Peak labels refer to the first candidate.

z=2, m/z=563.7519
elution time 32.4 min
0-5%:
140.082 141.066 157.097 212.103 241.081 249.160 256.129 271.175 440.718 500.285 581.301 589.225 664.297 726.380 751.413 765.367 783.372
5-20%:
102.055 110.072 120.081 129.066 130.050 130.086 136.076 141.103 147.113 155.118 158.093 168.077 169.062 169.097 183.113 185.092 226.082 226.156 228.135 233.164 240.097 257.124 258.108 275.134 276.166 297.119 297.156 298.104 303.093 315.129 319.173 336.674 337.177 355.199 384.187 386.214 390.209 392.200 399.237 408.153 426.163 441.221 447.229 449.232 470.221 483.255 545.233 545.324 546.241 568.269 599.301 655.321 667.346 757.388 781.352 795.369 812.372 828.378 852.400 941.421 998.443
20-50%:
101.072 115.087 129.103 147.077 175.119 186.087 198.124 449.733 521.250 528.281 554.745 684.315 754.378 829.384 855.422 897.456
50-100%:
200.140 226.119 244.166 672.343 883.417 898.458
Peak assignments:
ion	m/z
a1	101.072
imm(E)	102.055
imm(Y)	136.076
a2	158.093
b2-H2O	168.077
b2-NH3	169.062
y1	175.119
b2	186.087
y2	276.166
b3-H2O	297.119
b3-NH3	298.104
b3	315.129
y3	390.209
b4-NH3	426.163
y4	521.250
parent-H2O^2+	554.745
b5-NH3	589.225
y5	684.315
y6	812.372
y7	941.421
y8	998.443
Suggested sequence: QGEQYMNTR 99%
Modified residues: none
Chemical formula: C45H71N15O17S
Theoretical neutral mass: 1125.4873 Da
Error: +1.7 ppm
Cleavages seen: 8 of 8
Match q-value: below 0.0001
Source protein: Inositol polyphosphate-5-phosphatase A (INPP5A, Q14642)
Protein positions: 335-343
Species: Homo sapiens
Precursor neutral mass: 1125.489 Da

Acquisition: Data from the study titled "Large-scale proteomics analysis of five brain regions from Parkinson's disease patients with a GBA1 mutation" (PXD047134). Source organism: Homo sapiens. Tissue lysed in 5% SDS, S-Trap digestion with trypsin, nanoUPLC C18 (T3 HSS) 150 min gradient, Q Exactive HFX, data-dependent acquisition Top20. The protease here was trypsin. Peptides were fragmented with HCD.